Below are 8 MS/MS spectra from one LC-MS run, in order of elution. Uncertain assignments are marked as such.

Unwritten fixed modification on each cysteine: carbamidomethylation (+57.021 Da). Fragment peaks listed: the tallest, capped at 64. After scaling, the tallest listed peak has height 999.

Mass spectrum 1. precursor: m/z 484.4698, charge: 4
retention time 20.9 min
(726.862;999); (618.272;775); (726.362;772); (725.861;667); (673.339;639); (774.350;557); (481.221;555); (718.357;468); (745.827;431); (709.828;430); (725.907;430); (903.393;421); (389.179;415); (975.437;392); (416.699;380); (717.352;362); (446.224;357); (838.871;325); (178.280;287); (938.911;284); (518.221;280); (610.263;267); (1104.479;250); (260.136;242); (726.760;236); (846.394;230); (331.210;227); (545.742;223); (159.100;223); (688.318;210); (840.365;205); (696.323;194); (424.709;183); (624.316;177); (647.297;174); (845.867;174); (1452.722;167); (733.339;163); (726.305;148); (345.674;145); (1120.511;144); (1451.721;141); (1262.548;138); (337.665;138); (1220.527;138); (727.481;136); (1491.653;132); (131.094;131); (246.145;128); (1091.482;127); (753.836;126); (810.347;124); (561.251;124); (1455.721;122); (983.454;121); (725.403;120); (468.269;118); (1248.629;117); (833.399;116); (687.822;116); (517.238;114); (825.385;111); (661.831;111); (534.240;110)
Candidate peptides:
1. EVAEDREEEGTREEEK: 99%
Matched intensity: 46%
Bond coverage: 13 of 15
Protein match: ubiquitinyl hydrolase 1 (Usp35, M0QWN7)
Assignments: 131.094 (z1) | 246.145 (c2) | 260.136 (z2) | 337.665 (z5++) | 389.179 (z3) | 416.699 (z7++) | 446.224 (c4) | 481.221 (z8++) | 518.221 (z4) | 534.240 (y4) | 545.742 (z9++) | 561.251 (c5) | 610.263 (z10++) | 688.318 (z11++) | 709.828 (c12++) | 717.352 (c6) | 745.827 (z12++) | 774.350 (c13++) | 810.347 (z13++) | 833.399 (z7+H) | 838.871 (c14++) | 845.867 (z14++) | 846.394 (c7) | 903.393 (c15++) | 975.437 (c8) | 1091.482 (z9+H) | 1104.479 (c9) | 1220.527 (z10+H) | 1262.548 (c11) | 1491.653 (z12+H)

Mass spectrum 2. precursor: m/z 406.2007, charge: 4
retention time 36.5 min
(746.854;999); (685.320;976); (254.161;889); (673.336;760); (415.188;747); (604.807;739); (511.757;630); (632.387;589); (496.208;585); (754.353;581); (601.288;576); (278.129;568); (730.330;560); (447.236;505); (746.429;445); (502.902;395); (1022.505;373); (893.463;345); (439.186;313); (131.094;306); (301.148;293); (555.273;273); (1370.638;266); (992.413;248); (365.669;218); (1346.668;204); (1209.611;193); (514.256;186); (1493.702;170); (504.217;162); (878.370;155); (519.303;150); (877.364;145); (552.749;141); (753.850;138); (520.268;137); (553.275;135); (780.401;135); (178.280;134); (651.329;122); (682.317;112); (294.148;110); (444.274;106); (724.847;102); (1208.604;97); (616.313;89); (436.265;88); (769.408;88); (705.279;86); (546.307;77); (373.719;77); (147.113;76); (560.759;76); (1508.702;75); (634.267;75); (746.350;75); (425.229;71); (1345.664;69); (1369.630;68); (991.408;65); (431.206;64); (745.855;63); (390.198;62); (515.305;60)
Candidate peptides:
1. VHAPPINM[+15.9949]ESVHM[+15.9949]K: 99%
Matched intensity: 82%
Bond coverage: 11 of 13
Protein match: Coatomer subunit delta (Arcn1, Q5XJY5)
Assignments: 131.094 (z1) | 147.113 (y1) | 254.161 (c2) | 278.129 (z2) | 294.148 (y2) | 301.148 (z5++) | 365.669 (z6++) | 373.719 (c7++) | 415.188 (z3) | 431.206 (y3) | 439.186 (z7++) | 447.236 (c8++) | 496.208 (z8++) | 502.902 (z13+++) | 511.757 (c9++) | 514.256 (z4) | 519.303 (c5) | 552.749 (z9++) | 555.273 (c10++) | 601.288 (z5) | 604.807 (c11++) | 632.387 (c6) | 673.336 (c12++) | 685.320 (z12++) | 730.330 (z6) | 746.350 (y6) | 746.429 (c7) | 746.854 (c13++) | 753.850 (z13++) | 877.364 (z7) | 878.370 (z7+H) | 893.463 (c8) | 991.408 (z8) | 992.413 (z8+H) | 1022.505 (c9) | 1208.604 (c11) | 1345.664 (c12) | 1369.630 (z12) | 1370.638 (z12+H)

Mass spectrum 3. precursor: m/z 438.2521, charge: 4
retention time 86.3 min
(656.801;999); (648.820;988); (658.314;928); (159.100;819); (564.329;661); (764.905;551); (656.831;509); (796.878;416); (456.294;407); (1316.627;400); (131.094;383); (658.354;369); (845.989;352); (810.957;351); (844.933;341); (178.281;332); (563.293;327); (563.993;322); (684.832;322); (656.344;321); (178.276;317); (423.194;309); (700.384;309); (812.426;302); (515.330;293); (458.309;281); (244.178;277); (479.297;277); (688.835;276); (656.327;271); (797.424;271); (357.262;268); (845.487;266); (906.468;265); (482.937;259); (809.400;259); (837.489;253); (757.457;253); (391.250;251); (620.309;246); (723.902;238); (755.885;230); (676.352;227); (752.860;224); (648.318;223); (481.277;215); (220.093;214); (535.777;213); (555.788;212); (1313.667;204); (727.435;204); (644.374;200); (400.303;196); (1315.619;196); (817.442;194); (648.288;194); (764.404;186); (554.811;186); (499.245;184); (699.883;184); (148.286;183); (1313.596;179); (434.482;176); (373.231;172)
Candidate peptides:
1. LLRDQFDYKPILTK: 90%
Matched intensity: 10%
Bond coverage: 6 of 13
Protein match: Centrosomal protein of 44 kDa (Cep44, Q5HZK1)
Assignments: 131.094 (z1) | 400.303 (c3) | 458.309 (z4) | 481.277 (z8++) | 515.330 (c4) | 554.811 (z9++) | 676.352 (z11++) | 810.957 (c13++)

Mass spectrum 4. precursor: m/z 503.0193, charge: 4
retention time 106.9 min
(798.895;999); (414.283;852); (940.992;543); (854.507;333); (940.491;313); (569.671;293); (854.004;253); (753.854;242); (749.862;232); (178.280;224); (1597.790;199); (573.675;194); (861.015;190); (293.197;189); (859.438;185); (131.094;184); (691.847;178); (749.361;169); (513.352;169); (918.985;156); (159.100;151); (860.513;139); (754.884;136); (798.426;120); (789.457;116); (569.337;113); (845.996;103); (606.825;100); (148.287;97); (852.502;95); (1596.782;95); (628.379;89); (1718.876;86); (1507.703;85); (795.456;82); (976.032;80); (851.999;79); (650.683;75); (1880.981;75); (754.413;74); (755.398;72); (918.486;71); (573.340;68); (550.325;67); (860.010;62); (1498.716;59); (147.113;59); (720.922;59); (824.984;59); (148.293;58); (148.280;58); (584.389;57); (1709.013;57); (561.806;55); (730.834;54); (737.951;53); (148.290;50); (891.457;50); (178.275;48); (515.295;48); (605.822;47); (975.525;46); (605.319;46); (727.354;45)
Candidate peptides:
1. KFVPHGDIPNMEDVLAVK: 90%
Matched intensity: 49%
Bond coverage: 7 of 17
Protein match: Leucine-rich repeat LGI family member 2 (Lgi2, Q8K4Z0)
Assignments: 131.094 (z1) | 147.113 (y1) | 293.197 (c2) | 414.283 (z4) | 513.352 (z5) | 561.806 (c10++) | 606.825 (z11++) | 628.379 (z6) | 691.847 (c12++) | 749.361 (c13++) | 749.862 (c13++ isotope) | 798.426 (c7) | 798.895 (c14++) | 859.438 (z16++) | 940.491 (c17++) | 940.992 (c17++ isotope) | 1596.782 (c14) | 1718.876 (z16+H)

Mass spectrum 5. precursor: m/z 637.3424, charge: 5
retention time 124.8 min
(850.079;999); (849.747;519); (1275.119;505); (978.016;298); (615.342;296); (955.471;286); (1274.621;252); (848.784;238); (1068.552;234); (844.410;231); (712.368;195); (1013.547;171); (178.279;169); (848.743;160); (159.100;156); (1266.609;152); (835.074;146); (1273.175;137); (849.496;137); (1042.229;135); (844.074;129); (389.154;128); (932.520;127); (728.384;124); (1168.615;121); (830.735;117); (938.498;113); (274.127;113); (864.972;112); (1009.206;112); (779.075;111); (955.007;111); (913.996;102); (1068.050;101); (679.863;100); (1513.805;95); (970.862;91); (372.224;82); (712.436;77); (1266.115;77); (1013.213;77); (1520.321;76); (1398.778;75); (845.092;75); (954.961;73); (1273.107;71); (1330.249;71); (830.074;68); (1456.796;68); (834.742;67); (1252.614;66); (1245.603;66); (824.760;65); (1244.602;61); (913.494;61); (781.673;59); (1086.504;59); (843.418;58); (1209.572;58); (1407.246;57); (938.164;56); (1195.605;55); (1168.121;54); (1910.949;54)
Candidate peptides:
1. EKPVIQHSIDYQTAVVEIPPALIVHDDR: 90%
Matched intensity: 36%
Bond coverage: 11 of 27
Protein match: Protein diaphanous homolog 2 (Diaph2, O70566)
Assignments: 159.100 (z1) | 274.127 (z2) | 372.224 (c3) | 389.154 (z3) | 615.342 (z11++) | 679.863 (z12++) | 712.368 (z19+++) | 712.436 (c6) | 728.384 (c12++) | 779.075 (z21+++) | 824.760 (z22+++) | 849.496 (c7) | 864.972 (z16++) | 913.494 (c16++) | 913.996 (c16++ isotope) | 932.520 (c25+++) | 938.164 (z25+++) | 938.498 (z25+++ isotope) | 970.862 (c26+++) | 978.016 (c17++) | 1009.206 (c27+++) | 1013.213 (z27+++) | 1013.547 (z27+++ isotope) | 1068.050 (z19++) | 1068.552 (z19++ isotope)

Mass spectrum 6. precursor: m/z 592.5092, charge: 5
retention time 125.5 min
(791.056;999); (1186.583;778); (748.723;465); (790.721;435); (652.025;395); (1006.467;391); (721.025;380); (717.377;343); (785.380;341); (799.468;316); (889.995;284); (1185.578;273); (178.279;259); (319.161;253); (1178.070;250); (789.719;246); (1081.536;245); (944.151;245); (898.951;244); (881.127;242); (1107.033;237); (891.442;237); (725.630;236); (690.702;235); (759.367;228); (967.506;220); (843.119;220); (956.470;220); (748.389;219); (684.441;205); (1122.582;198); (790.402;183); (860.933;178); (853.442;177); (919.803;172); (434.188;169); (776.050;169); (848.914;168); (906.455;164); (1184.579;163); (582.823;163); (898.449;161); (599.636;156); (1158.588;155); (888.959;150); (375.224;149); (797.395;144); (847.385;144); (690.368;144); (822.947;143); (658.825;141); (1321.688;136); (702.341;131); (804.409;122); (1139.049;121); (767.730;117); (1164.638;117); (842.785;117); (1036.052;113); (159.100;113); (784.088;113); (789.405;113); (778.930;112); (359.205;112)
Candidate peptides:
1. VSDDILGSSDRPGSGVHVEVHDLLVDIK: 90%
Matched intensity: 42%
Bond coverage: 13 of 27
Protein match: Neurobeachin (Nbea, Q9EPN1)
Assignments: 319.161 (c3) | 359.205 (z3) | 375.224 (y3) | 434.188 (c4) | 582.823 (z10++) | 652.025 (z18+++) | 658.825 (c13++) | 684.441 (z6) | 690.368 (z19+++) | 690.702 (z19+++ isotope) | 702.341 (c14++) | 717.377 (c7) | 721.025 (c21+++) | 748.389 (z21+++) | 748.723 (z21+++ isotope) | 759.367 (c22+++) | 778.930 (z14++) | 799.468 (z7) | 804.409 (c8) | 842.785 (z24+++) | 843.119 (z24+++ isotope) | 848.914 (c17++) | 881.127 (z25+++) | 891.442 (c9) | 898.449 (c18++) | 898.951 (c18++ isotope) | 1006.467 (c10) | 1164.638 (z10)

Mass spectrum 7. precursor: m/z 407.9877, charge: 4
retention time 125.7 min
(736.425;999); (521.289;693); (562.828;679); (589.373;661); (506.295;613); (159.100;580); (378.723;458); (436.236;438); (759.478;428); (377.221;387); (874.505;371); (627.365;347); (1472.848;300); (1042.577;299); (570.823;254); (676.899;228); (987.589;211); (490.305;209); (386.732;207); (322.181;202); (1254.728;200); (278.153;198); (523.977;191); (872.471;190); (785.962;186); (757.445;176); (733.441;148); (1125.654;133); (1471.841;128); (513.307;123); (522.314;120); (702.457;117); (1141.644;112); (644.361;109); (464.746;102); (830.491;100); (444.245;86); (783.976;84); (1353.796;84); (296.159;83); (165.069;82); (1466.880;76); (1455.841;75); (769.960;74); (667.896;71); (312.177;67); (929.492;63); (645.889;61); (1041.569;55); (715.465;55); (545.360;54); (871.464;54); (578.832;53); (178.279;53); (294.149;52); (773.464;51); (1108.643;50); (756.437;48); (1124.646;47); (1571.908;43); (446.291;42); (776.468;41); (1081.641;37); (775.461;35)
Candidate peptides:
1. M[+15.9949]LVLVLGDLHIPHR: 99%
Matched intensity: 83%
Bond coverage: 12 of 13
Protein match: Vacuolar protein sorting-associated protein 29 (Vps29, Q9QZ88)
Assignments: 159.100 (z1) | 165.069 (c1) | 278.153 (c2) | 296.159 (z2) | 312.177 (y2) | 322.181 (z5++) | 377.221 (c3) | 378.723 (z6++) | 436.236 (z7++) | 464.746 (z8++) | 490.305 (c4) | 506.295 (z4) | 521.289 (z9++) | 522.314 (y4) | 562.828 (c10++) | 570.823 (z10++) | 589.373 (c5) | 627.365 (z11++) | 644.361 (z5+H) | 667.896 (c12++) | 676.899 (z12++) | 702.457 (c6) | 733.441 (z13++) | 736.425 (c13++) | 756.437 (z6) | 757.445 (z6+H) | 759.478 (c7) | 871.464 (z7) | 872.471 (z7+H) | 874.505 (c8) | 929.492 (z8+H) | 987.589 (c9) | 1041.569 (z9) | 1042.577 (z9+H) | 1124.646 (c10) | 1141.644 (z10+H) | 1254.728 (z11+H) | 1353.796 (z12+H) | 1466.880 (z13+H) | 1471.841 (c13)

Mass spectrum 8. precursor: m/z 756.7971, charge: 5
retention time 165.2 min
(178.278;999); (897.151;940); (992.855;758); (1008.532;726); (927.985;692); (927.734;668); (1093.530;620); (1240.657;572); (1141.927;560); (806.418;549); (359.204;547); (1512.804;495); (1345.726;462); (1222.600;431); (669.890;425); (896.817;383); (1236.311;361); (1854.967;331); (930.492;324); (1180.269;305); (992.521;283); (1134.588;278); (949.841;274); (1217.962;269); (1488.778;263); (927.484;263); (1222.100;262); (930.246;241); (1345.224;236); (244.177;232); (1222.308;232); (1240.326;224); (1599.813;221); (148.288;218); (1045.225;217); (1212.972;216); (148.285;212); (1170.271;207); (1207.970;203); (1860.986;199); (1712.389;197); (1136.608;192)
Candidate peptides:
1. GSIM[+15.9949]LDREASSLPQLVEM[+15.9949]IADHQIETGLLKPDLK: 60%
2. other: 40%
Assignments: 244.177 (z2) | 359.204 (z3) | 669.890 (z12++) | 806.418 (c7) | 896.817 (z24+++) | 897.151 (z24+++ isotope) | 992.521 (z27+++) | 992.855 (z27+++ isotope) | 1093.530 (c10) | 1222.100 (c22++) | 1222.600 (c22++ isotope) | 1236.311 (z33+++)

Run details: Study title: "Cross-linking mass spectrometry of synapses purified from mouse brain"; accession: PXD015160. The sample derives from Mus musculus. Experimental condition: material: hippocampal synaptosomes; treatment: DSSO cross-linking. Digested with trypsin. Mass spectrometer LTQ Orbitrap, fragmentation ETD.